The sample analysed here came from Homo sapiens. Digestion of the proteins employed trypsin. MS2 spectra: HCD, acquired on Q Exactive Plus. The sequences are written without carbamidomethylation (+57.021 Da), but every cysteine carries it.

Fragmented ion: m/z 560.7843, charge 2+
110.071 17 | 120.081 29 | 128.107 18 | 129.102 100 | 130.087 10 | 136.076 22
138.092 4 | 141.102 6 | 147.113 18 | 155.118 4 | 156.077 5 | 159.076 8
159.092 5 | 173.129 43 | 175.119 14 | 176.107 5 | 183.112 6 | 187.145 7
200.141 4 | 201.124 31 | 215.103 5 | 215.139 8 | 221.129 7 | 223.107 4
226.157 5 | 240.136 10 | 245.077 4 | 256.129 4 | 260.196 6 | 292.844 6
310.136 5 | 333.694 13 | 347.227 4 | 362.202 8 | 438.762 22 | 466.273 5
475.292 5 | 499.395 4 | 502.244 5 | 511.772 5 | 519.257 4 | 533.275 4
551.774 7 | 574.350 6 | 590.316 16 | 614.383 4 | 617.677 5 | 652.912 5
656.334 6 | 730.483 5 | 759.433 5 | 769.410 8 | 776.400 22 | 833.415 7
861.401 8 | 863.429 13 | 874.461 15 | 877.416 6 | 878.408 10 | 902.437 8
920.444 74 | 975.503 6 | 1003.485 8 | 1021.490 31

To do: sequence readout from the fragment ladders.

The neutral mass is 1119.554 Da for the 2+ precursor at m/z 560.7843.

Here is the y series, read from the C-terminus and starting from water plus a proton (19.018):
y1 147.113: +128.095 = K
y3 347.227: +200.114 = a gap, perhaps L/I + S, or T + V
y4 475.292: +128.065 = Q
y5 590.316: +115.024 = D
y6 776.400: +186.084 = W
y7 863.429: +87.029 = S
y8 920.444: +57.015 = G
y9 1021.490: +101.046 = T
Intact peptide (MH+) less the final y ion: 99.07 = V

Sequence with mass gaps: VTGSWDQ[gap 200.114]K.

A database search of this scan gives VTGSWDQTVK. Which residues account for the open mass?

- TV: calculated 200.116, observed 200.114
Peptide mass: 1119.556 Da (calculated).

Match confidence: 99%
Peak labels:
129.102,y1-H2O
130.087,y1-NH3
147.113,y1
159.076,TG internal
159.092,W immonium
173.129,a2
183.112,b2-H2O
201.124,b2
240.136,b3-H2O
347.227,y3
475.292,y4
502.244,y9-H2O++
551.774,p-H2O++
590.316,y5
776.400,y6
863.429,y7
902.437,y8-H2O
920.444,y8
1003.485,y9-H2O
1021.490,y9